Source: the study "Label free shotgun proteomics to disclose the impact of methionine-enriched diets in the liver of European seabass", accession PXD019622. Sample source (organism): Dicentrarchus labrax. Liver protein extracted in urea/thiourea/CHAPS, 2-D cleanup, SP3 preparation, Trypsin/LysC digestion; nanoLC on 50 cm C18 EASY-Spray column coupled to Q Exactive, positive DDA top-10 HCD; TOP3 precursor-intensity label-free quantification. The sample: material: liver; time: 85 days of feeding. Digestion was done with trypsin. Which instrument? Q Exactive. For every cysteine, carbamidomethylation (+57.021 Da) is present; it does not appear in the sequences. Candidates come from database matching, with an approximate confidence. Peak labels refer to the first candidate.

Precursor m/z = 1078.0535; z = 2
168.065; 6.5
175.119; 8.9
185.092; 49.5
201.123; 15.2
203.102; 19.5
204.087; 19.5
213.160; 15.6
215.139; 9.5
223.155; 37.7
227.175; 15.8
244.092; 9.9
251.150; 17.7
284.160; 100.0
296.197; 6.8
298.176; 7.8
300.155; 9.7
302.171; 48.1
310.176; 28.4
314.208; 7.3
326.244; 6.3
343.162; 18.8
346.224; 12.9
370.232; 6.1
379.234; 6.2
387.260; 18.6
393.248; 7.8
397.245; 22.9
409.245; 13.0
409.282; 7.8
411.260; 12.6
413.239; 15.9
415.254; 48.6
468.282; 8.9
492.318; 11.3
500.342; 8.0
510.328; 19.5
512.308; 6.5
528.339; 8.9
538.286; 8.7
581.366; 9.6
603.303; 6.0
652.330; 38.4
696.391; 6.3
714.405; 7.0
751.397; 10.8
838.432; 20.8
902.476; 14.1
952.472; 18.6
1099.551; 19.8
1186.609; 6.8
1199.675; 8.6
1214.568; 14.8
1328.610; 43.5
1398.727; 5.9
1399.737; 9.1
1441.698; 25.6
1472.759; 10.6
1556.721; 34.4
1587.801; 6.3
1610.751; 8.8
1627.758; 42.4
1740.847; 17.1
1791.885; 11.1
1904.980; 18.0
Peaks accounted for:
223.155  a2+
1904.980  y18+
251.150  b2+
346.224  b3-H2O+
1791.885  y17+
1472.759  y14+
175.119  y1+
1199.675  y11+
1587.801  y15+
Rank 1: HILGFDTGDATLNEAAQILR
Match probability: 90%
Other candidates: nothing close
Formula: C94H151N27O31 | Theoretical neutral mass: 2154.1069 Da | Error: -6.7 ppm | Cleavages seen: 6 of 19 | Stretches of unproven order: H1-I2, G4-F5, T7-D9, A10-L19